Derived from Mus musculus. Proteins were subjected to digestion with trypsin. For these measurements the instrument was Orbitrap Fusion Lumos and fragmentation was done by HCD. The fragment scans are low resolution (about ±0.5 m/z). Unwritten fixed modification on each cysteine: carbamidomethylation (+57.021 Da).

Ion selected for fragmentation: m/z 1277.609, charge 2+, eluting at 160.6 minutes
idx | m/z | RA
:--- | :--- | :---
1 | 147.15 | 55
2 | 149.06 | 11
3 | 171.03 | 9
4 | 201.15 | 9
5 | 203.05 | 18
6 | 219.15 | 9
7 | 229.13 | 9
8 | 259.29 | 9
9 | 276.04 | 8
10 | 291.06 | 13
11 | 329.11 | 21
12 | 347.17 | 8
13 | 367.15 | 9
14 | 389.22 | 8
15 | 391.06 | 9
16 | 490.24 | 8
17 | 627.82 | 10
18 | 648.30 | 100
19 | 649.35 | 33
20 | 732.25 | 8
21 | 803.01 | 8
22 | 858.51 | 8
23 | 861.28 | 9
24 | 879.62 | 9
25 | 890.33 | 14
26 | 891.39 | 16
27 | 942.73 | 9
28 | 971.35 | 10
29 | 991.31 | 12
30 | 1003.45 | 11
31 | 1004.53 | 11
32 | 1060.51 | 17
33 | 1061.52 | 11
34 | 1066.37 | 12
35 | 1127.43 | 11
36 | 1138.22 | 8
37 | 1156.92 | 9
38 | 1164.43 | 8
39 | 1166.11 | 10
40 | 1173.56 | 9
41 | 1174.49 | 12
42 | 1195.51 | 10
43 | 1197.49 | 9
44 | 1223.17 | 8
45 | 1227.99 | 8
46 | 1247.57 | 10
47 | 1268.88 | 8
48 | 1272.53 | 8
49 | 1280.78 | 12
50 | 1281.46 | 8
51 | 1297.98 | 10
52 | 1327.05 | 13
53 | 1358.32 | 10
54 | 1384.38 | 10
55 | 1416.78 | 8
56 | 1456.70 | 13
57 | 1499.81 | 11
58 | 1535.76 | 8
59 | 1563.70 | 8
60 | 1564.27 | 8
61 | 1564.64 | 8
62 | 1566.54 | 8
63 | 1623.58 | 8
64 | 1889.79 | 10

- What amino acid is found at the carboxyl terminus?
  That is arginine (R).

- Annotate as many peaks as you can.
  648.30 y5
649.35 y5 isotope
1060.51 y9
890.33 y7
991.31 b8
1061.52 y9 isotope
1003.45 y8
1889.79 b16-NH3
1173.56 y10
861.28 b7-NH3
391.06 b3
1197.49 y20^2
1563.70 y13
1138.22 b9
276.04 b2
490.24 b4
1416.78 y12

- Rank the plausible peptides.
  CDDVM(ox)QLLM(ox)NELGLEIPVYNR
Certainty: near certain

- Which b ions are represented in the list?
  b2, b3, b4, b8 and b9.

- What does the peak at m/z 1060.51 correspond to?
  Peak m/z 1060.51 -> y9: the last 9 residues (GLEIPVYNR), charge 1+.

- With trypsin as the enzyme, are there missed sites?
  Missed cleavages: none.

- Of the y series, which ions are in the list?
  y5, y7, y8, y9, y10, y12, y13 and y20.